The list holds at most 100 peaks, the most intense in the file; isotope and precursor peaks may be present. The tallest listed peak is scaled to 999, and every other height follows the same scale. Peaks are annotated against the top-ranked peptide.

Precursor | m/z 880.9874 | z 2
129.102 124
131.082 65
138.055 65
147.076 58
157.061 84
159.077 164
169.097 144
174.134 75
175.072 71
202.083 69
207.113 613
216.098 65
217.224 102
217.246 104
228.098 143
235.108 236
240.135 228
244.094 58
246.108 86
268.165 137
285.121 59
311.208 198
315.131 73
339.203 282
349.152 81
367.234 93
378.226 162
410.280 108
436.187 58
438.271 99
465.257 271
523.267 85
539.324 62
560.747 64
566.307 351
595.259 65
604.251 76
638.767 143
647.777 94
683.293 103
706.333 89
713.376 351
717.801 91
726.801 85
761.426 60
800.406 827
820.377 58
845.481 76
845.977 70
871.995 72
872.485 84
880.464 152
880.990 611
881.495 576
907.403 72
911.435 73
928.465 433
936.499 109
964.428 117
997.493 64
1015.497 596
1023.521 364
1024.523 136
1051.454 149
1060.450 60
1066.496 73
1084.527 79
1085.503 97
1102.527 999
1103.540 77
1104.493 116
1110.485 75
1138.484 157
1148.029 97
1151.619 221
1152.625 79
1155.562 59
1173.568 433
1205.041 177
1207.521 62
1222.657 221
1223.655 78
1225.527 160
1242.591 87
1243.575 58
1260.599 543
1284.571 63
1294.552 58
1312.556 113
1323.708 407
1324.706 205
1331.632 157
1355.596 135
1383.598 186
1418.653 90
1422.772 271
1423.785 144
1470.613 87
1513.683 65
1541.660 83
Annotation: 523.27 y4, 936.50 y8, 1023.52 y9, 1151.62 y10, 1222.66 y11, 1323.71 y12, 1422.77 y13, 761.43 y14^2+, 845.48 y16^2+, 169.10 b2, 240.14 b3, 339.20 b4, 438.27 b5, 539.32 b6, 311.21 a4, 410.28 a5, 872.00 parent-H2O^2+, 872.49 parent-NH3^2+, 880.99 parent^2+, 845.98 y16^2+ M+1, 881.50 parent^2+ M+1, 1024.52 y9 M+1, 1152.63 y10 M+1, 1223.66 y11 M+1, 1324.71 y12 M+1, 1423.79 y13 M+1
Best hit: APAVVTAKSSQVVARNY (prob. 0.99)
Mods: none
Elemental formula: C77H129N23O24
Precursor error: +1.2 ppm
Intensity explained: 30%
Bonds covered: 10 of 16
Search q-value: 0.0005
Order not fixed by the main ion series: S10-V13, A14-Y17

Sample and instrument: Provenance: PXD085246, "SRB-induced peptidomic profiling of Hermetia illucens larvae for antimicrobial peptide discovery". The biological source of the sample is Hermetia illucens. Whole larvae collected 24 h after injection were ground in liquid nitrogen and lysed in 8 M urea with protease inhibitor, sonicated and centrifuged; peptides were collected by ultrafiltration and analysed by EASY-nLC 1200 nanoLC-MS/MS on a Q Exactive HF-X. Which protease was used? None; the peptides were measured undigested. Acquisition: HCD on Q Exactive HF-X.